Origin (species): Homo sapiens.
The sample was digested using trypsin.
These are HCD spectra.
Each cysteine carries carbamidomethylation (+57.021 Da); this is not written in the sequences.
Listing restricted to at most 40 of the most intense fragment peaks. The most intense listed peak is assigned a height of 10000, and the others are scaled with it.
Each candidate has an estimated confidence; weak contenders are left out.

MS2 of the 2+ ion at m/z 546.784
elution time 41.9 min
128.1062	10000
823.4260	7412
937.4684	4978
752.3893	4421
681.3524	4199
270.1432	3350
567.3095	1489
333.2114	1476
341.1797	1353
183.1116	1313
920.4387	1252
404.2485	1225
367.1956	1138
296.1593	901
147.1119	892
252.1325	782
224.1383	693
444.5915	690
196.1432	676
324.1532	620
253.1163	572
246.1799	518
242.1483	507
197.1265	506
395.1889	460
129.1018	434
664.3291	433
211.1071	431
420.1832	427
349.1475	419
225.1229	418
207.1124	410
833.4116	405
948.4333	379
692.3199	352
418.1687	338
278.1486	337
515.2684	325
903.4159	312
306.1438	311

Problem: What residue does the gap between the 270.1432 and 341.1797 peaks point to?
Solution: The gap equals 71.0365 and corresponds to alanine (A), which has a residue mass of 71.0371.

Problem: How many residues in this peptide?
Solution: Its length is 10 residues.

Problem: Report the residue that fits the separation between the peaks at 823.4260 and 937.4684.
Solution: The residue matching the gap of 114.0424 is asparagine (N), residue mass 114.0429.

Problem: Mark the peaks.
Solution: 147.1119 -> y1 +K, 246.1799 -> y2 +V, 333.2114 -> y3 +S, 404.2485 -> y4 +A, 567.3095 -> y5 +Y, 681.3524 -> y6 +N, 752.3893 -> y7 +A, 823.4260 -> y8 +A, 937.4684 -> y9 +N, 270.1432 -> b2 +[+42.0106]-IN, 341.1797 -> b3 +A, 129.1018 -> y1-H2O, 664.3291 -> y6-NH3, 920.4387 -> y9-NH3, 252.1325 -> b2-H2O, 253.1163 -> b2-NH3, 324.1532 -> b3-NH3, 395.1889 -> b4-NH3, 128.1062 -> a1, 242.1483 -> a2, 349.1475 -> int ANY, 420.1832 -> int AANY

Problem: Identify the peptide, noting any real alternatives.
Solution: [+42.0106]-INAANYASVK
Match confidence: 0.99
Lower-ranked matches: none close